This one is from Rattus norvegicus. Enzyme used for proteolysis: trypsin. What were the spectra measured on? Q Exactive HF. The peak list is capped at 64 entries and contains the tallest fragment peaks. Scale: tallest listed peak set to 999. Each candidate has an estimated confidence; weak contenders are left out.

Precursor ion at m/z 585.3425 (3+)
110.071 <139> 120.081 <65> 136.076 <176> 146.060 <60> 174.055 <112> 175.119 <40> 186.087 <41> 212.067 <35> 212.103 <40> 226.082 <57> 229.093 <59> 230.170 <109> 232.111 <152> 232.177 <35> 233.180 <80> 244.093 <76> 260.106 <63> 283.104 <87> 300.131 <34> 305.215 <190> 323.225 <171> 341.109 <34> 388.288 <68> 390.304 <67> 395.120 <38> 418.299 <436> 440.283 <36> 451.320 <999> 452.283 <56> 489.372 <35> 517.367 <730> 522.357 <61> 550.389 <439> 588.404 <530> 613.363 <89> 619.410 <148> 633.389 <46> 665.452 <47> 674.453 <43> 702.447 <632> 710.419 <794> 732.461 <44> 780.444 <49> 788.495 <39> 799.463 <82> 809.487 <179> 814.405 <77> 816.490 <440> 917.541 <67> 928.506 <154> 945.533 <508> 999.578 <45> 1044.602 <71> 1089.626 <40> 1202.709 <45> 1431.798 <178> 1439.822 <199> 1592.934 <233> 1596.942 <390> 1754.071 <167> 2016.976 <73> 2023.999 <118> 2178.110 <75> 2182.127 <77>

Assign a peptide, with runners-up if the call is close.
1. [+304.2071]-LVANNEVC[+57.0215]VK[+304.2071] (99%)

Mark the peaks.
- internal AN, 186.09
- internal NE-18, 226.08
- internal NN, 229.09
- internal VC[+57.0215]-28, 232.11
- internal NE, 244.09
- internal VC[+57.0215], 260.11
- internal ANN, 300.13
- cleaved tag, 305.22
- a1, 390.30
- b1, 418.30
- y1, 451.32
- a2, 489.37
- b2, 517.37
- y2, 550.39
- b3, 588.40
- a4, 674.45
- b4, 702.45
- y3, 710.42
- a5, 788.50
- b5-17, 799.46
- y4, 809.49
- b5, 816.49
- a6, 917.54
- b6-17, 928.51
- b6, 945.53
- b7, 1044.60

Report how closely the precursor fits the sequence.
Compared with the calculated m/z (585.3424), the error amounts to +0.2 ppm.

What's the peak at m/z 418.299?
The identity of the m/z 418.299 peak is b1: the first residue (L), charge 1+.

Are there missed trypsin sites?
No missed cleavages.